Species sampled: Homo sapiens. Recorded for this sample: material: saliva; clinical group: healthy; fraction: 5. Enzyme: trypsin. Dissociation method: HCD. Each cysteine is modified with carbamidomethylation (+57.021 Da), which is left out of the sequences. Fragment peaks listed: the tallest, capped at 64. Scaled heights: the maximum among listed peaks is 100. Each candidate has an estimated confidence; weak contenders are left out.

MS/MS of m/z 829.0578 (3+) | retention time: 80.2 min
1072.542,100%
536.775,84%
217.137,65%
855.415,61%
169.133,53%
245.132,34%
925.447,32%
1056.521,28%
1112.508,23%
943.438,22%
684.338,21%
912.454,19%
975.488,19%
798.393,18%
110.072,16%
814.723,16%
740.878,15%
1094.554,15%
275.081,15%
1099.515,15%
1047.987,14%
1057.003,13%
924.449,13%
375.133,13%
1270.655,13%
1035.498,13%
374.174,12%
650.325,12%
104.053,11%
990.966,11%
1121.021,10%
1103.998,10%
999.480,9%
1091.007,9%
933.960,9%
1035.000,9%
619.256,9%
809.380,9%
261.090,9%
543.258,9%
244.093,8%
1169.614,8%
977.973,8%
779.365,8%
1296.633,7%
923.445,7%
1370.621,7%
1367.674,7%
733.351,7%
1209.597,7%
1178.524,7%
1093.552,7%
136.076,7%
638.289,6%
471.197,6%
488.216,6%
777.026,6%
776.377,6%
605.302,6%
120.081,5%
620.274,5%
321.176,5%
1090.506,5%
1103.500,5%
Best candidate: LMENMR[Deamidated]NDIASHPPVEGSYAPR
Conf.: 0.85
Alternatives: LMENMRN[Deamidated]DIASHPPVEGSYAPR (confidence 0.15)
Too few site-determining ions to place the modification firmly.
PTMs: citrullination on R6; Species: Homo sapiens; Stretches of unproven order: L1-M2, P14-V15, G17-R22
Peak annotations (first sequence):
650.325: y6
779.365: y7
975.488: y9
1072.542: y10
536.775: y10^2+
1209.597: y11
605.302: y11^2+
1296.633: y12
1367.674: y13
684.338: y13^2+
740.878: y14^2+
798.393: y15^2+
855.415: y16^2+
933.960: y17^2+
999.480: y18^2+
1121.021: y20^2+
245.132: b2
374.174: b3
488.216: b4
619.256: b5
925.447: y17-NH3^2+
990.966: y18-NH3^2+
1047.987: y19-NH3^2+
1112.508: y20-NH3^2+
217.137: a2
244.093: internal-EN
261.090: internal-ME
375.133: internal-MEN
104.053: Imm-M
110.072: Imm-H
136.076: Imm-Y
Probable co-eluting peptide: GGCITLISSEGYVSSK, charge 2, m/z 829.41; its peaks: b3 275.081, y3 321.176, y9 943.438, y10 1056.521, y12 1270.655